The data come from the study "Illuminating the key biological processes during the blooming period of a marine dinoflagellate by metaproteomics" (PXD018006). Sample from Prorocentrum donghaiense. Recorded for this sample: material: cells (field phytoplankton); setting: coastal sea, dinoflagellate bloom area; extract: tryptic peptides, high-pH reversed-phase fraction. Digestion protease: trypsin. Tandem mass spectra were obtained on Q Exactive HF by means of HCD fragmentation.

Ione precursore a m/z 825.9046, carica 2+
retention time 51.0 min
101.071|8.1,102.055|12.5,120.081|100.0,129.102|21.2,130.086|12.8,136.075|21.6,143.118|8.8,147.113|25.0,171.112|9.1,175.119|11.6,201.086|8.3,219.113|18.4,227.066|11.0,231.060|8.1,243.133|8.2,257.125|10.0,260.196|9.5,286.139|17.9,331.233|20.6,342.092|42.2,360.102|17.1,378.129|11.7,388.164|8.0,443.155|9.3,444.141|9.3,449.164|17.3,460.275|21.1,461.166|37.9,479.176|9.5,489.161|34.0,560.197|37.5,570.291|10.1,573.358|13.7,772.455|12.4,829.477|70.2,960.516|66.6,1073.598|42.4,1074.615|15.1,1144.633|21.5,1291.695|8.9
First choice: EN(deam)DFALMGAQIEALK, 95%
Mods: deamidation on N2
Molecular formula: C72H115N17O25S
Calculated monoisotopic mass: 1649.7971 Da
Precursor error: -1.5 ppm
Matched intensity: 81%
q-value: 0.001
Peak labels: {"Imm-F": 120.081, "y8": 829.477, "y9": 960.516, "y10": 1073.598, "b3-H2O": 342.092, "b5-H2O": 560.197, "b4-H2O": 489.161, "y1": 147.113, "y11": 1144.633, "y1-H2O": 129.102, "y4": 460.275, "y3": 331.233, "int. FA": 219.113, "int. N(deam)DFA": 449.164, "b3": 360.102, "y5": 573.358, "y1-NH3": 130.086, "a1": 102.055, "y7": 772.455, "int. N(deam)DF": 378.129, "b2-H2O": 227.066, "int. GAQ": 257.125, "y2": 260.196, "y12": 1291.695, "int. EA": 201.086, "int. IE": 243.133, "int. N(deam)D": 231.060, "Imm-Q": 101.071, "int. MGAQ": 388.164}